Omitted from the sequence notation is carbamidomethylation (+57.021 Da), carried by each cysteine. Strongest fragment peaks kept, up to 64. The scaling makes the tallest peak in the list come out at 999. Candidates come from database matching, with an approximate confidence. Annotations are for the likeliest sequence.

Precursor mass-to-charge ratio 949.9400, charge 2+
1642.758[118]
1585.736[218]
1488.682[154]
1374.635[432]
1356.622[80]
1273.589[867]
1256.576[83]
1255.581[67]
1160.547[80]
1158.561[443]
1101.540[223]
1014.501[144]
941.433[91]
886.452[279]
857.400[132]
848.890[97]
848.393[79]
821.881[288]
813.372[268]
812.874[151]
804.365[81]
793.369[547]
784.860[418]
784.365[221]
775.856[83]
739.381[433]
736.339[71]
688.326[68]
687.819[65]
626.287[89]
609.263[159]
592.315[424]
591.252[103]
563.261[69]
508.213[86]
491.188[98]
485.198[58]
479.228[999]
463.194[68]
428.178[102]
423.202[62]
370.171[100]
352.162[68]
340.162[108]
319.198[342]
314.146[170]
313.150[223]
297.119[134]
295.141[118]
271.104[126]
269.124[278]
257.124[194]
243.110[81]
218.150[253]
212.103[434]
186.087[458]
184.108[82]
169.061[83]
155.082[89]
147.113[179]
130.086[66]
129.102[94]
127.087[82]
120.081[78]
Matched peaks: 147.11: y1; 218.15: y2; 319.20: y3; 479.23: y4; 592.32: y5; 739.38: y6; 886.45: y7; 1014.50: y8; 1101.54: y9; 1158.56: y10; 1273.59: y11; 1374.64: y12; 687.82: y12^2; 1488.68: y13; 1585.74: y14; 793.37: y14^2; 1642.76: y15; 821.88: y15^2; 857.40: y16^2; 186.09: b2; 257.12: b3; 314.15: b4; 626.29: b7; 129.10: y1-H2O; 130.09: y1-NH3; 1255.58: y11-H2O; 1356.62: y12-H2O; 784.37: y14-H2O^2; 784.86: y14-NH3^2; 812.87: y15-H2O^2; 813.37: y15-NH3^2; 848.39: y16-H2O^2; 848.89: y16-NH3^2; 169.06: b2-NH3; 297.12: b4-NH3; 508.21: b6-NH3; 609.26: b7-NH3; 941.43: parent-NH3^2; 127.09: int GP-CO; 155.08: int GP; 184.11: int PN-CO; 212.10: int PN; 243.11: int NAG; 269.12: int GPN; 295.14: int PNT-H2O; 313.15: int PNT; 340.16: int NAGP; 370.17: int GPNT; 423.20: int QFF; 428.18: int PNTN[Deamidated]; 485.20: int PNTN[Deamidated]G; 120.08: F immonium; 688.33: y12^2 M+1; 1256.58: y11-H2O M+1
Peptide matches: {"ANAGPNTN[Deamidated]GSQFFICTAK": "99%"}
PTMs: deamidation on N8 | Formula: C81H123N23O28S | Precursor mass error: +1.4 ppm | Matched intensity: 93%

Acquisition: Sample organism: Homo sapiens. Sample details: material: formalin-fixed paraffin-embedded tumor tissue; clinical group: diffuse large B-cell lymphoma; mixed: patient tumor and super-SILAC cell line standard; extract: tryptic peptides, strong anion exchange fractionation. Which fragmentation method? HCD.